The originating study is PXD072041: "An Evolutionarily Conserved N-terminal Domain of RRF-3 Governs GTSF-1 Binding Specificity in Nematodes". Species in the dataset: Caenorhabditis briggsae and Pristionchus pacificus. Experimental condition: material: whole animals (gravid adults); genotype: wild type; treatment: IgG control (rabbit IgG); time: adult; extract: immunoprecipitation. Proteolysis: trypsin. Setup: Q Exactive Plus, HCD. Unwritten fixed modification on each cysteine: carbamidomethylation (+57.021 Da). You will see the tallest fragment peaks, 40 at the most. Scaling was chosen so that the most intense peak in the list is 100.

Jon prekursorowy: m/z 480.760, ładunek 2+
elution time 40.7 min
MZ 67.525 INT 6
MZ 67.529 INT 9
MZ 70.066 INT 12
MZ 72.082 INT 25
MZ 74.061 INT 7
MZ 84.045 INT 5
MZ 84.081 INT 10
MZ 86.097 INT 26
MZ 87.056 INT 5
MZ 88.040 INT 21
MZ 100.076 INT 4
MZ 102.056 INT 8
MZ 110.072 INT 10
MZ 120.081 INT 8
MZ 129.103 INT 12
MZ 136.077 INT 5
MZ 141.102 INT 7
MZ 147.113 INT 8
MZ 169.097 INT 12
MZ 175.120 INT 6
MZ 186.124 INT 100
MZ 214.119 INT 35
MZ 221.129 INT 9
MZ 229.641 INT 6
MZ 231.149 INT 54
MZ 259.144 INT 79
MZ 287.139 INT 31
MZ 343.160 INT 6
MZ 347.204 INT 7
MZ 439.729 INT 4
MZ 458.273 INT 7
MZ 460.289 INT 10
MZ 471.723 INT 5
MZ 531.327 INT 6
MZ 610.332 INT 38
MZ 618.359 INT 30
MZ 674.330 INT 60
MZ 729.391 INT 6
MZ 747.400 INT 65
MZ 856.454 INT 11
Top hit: NVESALATR, almost certain
PTMs: none
Intensity explained: 55%
Cleavages seen: 6 of 8
Protein: HLH domain-containing protein (WBGene00278326, A0A2A6BZC3)
Position in protein: 47-55
Species: Pristionchus pacificus
Precursor neutral mass: 959.505 Da
Termini: one end was not made by the enzyme
Assigned peaks:
y1 175.120
y3 347.204
y4 460.289
y5 531.327
y6 618.359
y7 747.400
b2 214.119
b3 343.160
y2-17 259.144
y7-18 729.391
a1 87.056
a2 186.124
V immonium 72.082
T immonium 74.061
E-18 immonium 84.045
L/I immonium 86.097
E immonium 102.056